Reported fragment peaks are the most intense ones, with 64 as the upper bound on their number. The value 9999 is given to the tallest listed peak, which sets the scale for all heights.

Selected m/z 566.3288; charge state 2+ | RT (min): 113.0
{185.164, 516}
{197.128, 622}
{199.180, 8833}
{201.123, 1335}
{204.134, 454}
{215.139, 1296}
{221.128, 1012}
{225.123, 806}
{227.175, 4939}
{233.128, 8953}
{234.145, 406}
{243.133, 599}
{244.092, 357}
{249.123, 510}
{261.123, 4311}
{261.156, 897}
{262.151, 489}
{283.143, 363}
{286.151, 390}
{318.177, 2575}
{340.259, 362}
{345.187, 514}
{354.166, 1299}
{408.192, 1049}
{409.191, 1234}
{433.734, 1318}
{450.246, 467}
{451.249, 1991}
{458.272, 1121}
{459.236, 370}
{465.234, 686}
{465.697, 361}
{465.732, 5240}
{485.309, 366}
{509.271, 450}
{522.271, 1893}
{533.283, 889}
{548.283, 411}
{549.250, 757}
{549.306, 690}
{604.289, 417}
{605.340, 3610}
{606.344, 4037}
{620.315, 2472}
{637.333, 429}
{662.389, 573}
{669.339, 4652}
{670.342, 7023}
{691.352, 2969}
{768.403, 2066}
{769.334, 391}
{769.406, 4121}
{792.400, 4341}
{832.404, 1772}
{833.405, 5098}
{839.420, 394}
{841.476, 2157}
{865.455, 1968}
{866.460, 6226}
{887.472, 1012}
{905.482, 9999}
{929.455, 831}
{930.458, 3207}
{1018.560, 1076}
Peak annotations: 905.48 [y9], 199.18 [a2], 227.18 [b2], 792.40 [y8], 691.35 [y7], 620.32 [y6], 1018.56 [y10], 887.47 [y9-H2O], 533.28 [y5], 459.24 [y4-NH3], 340.26 [b3]
Rank 1: IILTASGGPFR 0.99
PTMs: none | Molecular formula: C52H86N14O14 | Calculated mass: 1130.6448 Da | Explained intensity: 28% | Bond coverage: 6 of 10 | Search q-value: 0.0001 | Measured neutral mass: 1130.643 Da | Order not fixed by the main ion series: G7-R11
Further peaks fit a co-eluting peptide: SLPYFIM[Oxidation]SR [z=2] - 201.12 [b2], 262.15 [y2], 522.27 [y4], 669.34 [y5], 832.40 [y6], 929.46 [y7]

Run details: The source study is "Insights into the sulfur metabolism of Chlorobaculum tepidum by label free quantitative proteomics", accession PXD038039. This sample is of Chlorobaculum tepidum TLS origin. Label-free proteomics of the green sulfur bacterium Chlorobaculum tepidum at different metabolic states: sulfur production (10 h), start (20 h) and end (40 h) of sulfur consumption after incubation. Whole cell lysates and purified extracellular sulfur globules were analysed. Recorded for this sample: material: whole cell lysate; time: 40 hours post incubation. Protease: trypsin. Fragmentation was carried out by HCD.